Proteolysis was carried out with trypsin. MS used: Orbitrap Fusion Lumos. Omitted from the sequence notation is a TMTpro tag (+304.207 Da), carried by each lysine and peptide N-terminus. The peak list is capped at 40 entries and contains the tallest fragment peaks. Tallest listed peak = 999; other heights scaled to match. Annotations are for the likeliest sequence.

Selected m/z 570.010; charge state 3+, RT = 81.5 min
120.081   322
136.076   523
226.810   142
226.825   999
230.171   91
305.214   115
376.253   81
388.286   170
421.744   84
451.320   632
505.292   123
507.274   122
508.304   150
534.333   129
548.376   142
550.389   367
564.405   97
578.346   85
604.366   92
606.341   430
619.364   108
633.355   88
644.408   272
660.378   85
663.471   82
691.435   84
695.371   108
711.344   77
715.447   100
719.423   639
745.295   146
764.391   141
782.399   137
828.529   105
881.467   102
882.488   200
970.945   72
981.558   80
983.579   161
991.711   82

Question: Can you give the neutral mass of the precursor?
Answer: The value is 1707.008 Da, the product of (m/z − 1.00728) and 3.

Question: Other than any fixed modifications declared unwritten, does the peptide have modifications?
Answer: No, nothing to report.

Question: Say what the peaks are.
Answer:
immonium Y	136.076
cleaved tag	305.214
b1	376.253
y1	451.320
b2	505.292
y2	550.389
a3	578.346
b3	606.341
y3	663.471
a4	691.435
b4	719.423
b5	882.488

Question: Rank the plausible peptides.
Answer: AETLYYIVK - high, 99%

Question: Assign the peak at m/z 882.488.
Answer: The ion observed at m/z 882.488 is b5. It represents the first 5 residues (AETLY), charge 1+.

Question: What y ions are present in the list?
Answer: y1, y2 and y3.

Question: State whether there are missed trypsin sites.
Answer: Missed sites: 0.